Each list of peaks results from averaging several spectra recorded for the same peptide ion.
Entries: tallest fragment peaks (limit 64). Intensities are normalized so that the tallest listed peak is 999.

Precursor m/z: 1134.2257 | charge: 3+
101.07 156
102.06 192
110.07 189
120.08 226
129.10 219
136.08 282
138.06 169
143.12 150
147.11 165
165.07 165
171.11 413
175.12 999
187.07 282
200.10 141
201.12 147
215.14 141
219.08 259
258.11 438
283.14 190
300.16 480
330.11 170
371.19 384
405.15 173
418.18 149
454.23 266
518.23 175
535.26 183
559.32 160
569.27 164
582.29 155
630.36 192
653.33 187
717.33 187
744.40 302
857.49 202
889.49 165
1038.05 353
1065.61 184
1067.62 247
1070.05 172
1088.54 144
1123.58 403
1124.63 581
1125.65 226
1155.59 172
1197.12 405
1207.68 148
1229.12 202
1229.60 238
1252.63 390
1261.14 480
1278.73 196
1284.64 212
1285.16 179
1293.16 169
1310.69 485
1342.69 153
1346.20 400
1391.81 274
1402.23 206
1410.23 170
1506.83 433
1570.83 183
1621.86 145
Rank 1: LGEAM[Oxidation]QAVQFGNPAERN[Deamidated]DIAM[Oxidation]GPLINAAALER
Match confidence: probable
Modifications: oxidation on M5, deamidation on N17 and oxidation on M21 | Elemental formula: C144H234N42O49S2 | Protein's organism: Escherichia coli | Order taken from the database: L1-G2, Q6-A7, G11-N12, P13-N17, D18-M21, P23-L24, A28-E31
Identified fragments: 175.12 [y1]; 559.32 [y5]; 630.36 [y6]; 744.40 [y7]; 857.49 [y8]; 1067.62 [y10]; 1124.63 [y11]; 1570.83 [y15]; 1070.05 [y20^2]; 1155.59 [y22^2]; 1229.12 [y23^2]; 1293.16 [y24^2]; 171.11 [b2]; 300.16 [b3]; 371.19 [b4]; 518.23 [b5]; 717.33 [b7]; 1207.68 [y12-64]; 1278.73 [y13-64]; 1391.81 [y14-64]; 1506.83 [y15-64]; 1621.86 [y16-64]; 1038.05 [y20-64^2]; 1123.58 [y22-64^2]; 1197.12 [y23-64^2]; 1261.14 [y24-64^2]; 1284.64 [y24-17^2]; 454.23 [b5-64]; 582.29 [b6-64]; 653.33 [b7-64]; 143.12 [a2]; 258.11 [GEA internal]; 283.14 [NPA internal]; 405.15 [GEAM[Oxidation] internal]; 418.18 [AM[Oxidation]QA internal]; 569.27 [PAERN[Deamidated] internal]; 101.07 [immonium Q]; 102.06 [immonium E]; 120.08 [immonium F]; 1125.65 [y11 13C]; 1229.60 [y23^2 13C]; 1285.16 [y24-17^2 13C]

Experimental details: organism=Escherichia coli. Fragmented using HCD.